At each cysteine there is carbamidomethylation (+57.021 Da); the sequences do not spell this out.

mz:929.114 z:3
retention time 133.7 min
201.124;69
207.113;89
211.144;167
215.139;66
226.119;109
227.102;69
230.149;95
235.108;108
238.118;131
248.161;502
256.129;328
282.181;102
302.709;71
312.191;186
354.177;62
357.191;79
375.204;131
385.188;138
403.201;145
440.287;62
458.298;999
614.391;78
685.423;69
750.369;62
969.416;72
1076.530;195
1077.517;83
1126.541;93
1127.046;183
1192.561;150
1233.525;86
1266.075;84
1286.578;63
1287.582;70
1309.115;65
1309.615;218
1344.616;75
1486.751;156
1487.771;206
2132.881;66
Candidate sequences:
  PASFMTSICDERGEELNYAGVPITK (probable, 90%)
Modifications: only the fixed ones
Calculated mass: 2784.3099 Da
Intensity explained: 67%
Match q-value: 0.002
Precursor neutral mass: 2784.320 Da
Annotated peaks:
201.124;69 = int. SI
207.113;89 = int. SF-CO
211.144;167 = int. PI
215.139;66 = int. IT
226.119;109 = ?
227.102;69 = ?
230.149;95 = y2-H2O
235.108;108 = int. SF
238.118;131 = b3-H2O
248.161;502 = y2
256.129;328 = b3
282.181;102 = ?
302.709;71 = ?
312.191;186 = int. PIT
354.177;62 = ?
357.191;79 = ?
375.204;131 = a4
385.188;138 = b4-H2O
403.201;145 = b4
440.287;62 = y4-H2O
458.298;999 = y4
614.391;78 = y6
685.423;69 = y7
750.369;62 = ?
969.416;72 = b17++
1076.530;195 = ?
1077.517;83 = ?
1126.541;93 = y20++
1127.046;183 = y20++ isotope
1192.561;150 = ?
1233.525;86 = ?
1266.075;84 = ?
1286.578;63 = ?
1287.582;70 = ?
1309.115;65 = y23++
1309.615;218 = ?
1344.616;75 = y24++
1486.751;156 = ?
1487.771;206 = ?
2132.881;66 = ?

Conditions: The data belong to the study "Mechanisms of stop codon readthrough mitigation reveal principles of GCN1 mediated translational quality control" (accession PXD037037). Organisms in this study: Caenorhabditis elegans and Homo sapiens. Enzymatic digestion was performed using trypsin. Tandem mass spectra were obtained on Q Exactive HF by means of HCD fragmentation.